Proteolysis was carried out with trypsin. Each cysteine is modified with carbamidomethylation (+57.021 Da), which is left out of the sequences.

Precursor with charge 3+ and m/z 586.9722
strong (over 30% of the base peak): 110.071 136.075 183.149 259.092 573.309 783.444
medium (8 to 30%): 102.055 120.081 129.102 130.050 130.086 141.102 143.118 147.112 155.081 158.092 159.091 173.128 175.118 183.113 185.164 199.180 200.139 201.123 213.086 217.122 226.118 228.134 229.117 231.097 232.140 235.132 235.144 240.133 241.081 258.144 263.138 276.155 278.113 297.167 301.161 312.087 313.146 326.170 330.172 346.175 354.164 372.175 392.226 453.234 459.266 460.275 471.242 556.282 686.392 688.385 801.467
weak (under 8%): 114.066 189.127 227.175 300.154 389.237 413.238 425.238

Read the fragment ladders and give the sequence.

Precursor record: m/z 586.9722 | charge 3+ | neutral mass 1757.895 Da.

y series (read from the C-terminus; start 19.018, water plus a proton):
y1 175.118: +156.100 = R
y2 232.140: +57.022 = G
y4 459.266: +227.126 = a mass that would fit A + R, or L/I + N, or Q + V
y5 573.309: +114.043 = N
y6 686.392: +113.083 = L/I
y7 783.444: +97.052 = P
Subtract the last y ion from the whole peptide (MH+): 975.46 = a gap (residues unknown)

The b series is read from the N-terminus and starts from a proton (1.007):
b2 259.092: +258.085 = a mass that would fit E + E
b3 372.175: +113.083 = L/I
b4 471.242: +99.067 = V

The complement of y 783.444 lies 505.22 from b 471.242: a gap (residues unknown)

Together the steps give <gap 258.085>LV<gap 505.22>PLN<gap 227.126>GR, with each open stretch written as its mass. L stands for leucine or isoleucine, which have the same mass.

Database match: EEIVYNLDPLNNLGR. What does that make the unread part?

The gap of 258.085 is EE, calculated 258.085.
The gap of 505.22 is YNLD, calculated 505.217.
The gap of 227.126 is NL, calculated 227.127.
Total: 1757.895 Da calculated, 1757.895 Da from the precursor.

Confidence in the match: 0.99
Peak labels: [(783.444, "y7"), (136.075, "Imm-Y"), (573.309, "y5"), (259.092, "b2"), (201.123, "int. LD-CO"), (354.164, "b3-H2O"), (372.175, "b3"), (686.392, "y6"), (175.118, "y1"), (278.113, "int. YN"), (326.170, "int. LDP"), (229.117, "int. LD"), (231.097, "a2"), (228.134, "int. NL"), (392.226, "y7++"), (241.081, "b2-H2O"), (459.266, "y4"), (102.055, "a1"), (235.144, "int. VY-CO"), (453.234, "b4-H2O"), (232.140, "y2"), (263.138, "int. VY"), (471.242, "b4"), (556.282, "y5-NH3"), (200.139, "int. NL-CO"), (213.086, "int. DP"), (158.092, "y1-NH3")]